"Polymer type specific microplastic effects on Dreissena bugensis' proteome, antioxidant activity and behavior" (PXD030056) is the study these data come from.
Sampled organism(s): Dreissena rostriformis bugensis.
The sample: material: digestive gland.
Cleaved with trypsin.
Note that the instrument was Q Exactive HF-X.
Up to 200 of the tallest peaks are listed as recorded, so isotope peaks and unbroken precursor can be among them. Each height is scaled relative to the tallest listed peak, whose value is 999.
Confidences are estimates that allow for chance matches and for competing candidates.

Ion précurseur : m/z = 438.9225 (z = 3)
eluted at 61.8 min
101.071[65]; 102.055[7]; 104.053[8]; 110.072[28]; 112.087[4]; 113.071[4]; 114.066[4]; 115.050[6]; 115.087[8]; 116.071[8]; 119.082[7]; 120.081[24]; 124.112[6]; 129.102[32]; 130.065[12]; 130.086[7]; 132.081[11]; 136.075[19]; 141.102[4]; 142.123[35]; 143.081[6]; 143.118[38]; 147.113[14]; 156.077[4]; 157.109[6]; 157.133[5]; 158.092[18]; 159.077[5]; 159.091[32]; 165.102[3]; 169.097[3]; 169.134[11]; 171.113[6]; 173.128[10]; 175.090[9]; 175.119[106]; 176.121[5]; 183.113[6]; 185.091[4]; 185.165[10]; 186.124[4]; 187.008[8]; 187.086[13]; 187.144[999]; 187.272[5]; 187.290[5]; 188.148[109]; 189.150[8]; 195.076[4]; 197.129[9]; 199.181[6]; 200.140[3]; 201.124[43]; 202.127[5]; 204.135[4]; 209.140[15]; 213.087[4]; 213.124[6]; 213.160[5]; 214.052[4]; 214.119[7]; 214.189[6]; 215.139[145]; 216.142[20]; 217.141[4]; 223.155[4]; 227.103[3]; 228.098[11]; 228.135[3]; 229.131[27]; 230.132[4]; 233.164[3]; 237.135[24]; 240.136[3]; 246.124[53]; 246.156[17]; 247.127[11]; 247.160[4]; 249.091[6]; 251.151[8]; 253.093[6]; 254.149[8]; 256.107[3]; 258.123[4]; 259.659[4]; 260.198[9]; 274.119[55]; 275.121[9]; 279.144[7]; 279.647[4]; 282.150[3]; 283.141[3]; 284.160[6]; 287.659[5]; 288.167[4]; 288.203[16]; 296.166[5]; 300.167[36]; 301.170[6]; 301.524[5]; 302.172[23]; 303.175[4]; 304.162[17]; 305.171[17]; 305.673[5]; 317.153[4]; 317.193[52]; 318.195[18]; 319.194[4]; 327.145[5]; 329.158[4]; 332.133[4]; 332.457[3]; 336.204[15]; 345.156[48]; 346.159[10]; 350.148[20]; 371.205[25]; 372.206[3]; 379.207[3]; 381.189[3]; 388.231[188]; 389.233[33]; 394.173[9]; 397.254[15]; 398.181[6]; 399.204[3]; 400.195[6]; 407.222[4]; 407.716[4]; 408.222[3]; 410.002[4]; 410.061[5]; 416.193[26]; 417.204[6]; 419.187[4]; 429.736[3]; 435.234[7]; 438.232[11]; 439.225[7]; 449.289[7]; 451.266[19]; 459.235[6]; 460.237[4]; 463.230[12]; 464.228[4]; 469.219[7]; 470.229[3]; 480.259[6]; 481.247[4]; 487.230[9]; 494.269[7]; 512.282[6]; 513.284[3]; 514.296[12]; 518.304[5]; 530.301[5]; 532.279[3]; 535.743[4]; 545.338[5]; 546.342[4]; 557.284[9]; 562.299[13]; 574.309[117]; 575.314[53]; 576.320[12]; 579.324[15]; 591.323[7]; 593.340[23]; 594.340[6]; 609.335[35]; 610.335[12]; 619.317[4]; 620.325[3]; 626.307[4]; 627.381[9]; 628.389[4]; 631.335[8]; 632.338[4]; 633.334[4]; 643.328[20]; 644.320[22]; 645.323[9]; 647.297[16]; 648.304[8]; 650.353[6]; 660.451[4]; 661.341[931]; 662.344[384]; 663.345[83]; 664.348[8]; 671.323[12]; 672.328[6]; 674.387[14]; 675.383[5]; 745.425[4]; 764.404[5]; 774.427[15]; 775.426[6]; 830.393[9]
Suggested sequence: HVVISGIPDHLK
P(correct): 90%
Other possibilities: none close
Formula: C60H99N17O16; Precursor error: +0.1 ppm; Intensity explained: 6%; Backbone bonds with an ion: 9 of 11; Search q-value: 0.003; Observed mass: 1313.746 Da; Stretches of unproven order: H1-V2, S5-G6
What each peak is: [(609.34, "y5"), (129.10, "y1-H2O"), (110.07, "Imm-H"), (237.14, "b2"), (593.34, "b6"), (305.17, "y5^2+"), (209.14, "a2"), (336.20, "b3"), (397.25, "y3"), (147.11, "y1"), (610.34, "y5 isotope"), (260.20, "y2"), (130.09, "y1-NH3"), (591.32, "y5-H2O"), (494.27, "y4-H2O"), (449.29, "b4"), (512.28, "y4"), (594.34, "b6 isotope"), (296.17, "y5-H2O^2+"), (518.30, "b5-H2O"), (305.67, "y5^2+ isotope"), (288.17, "b6-H2O^2+"), (259.66, "b5-H2O^2+"), (513.28, "y4 isotope")]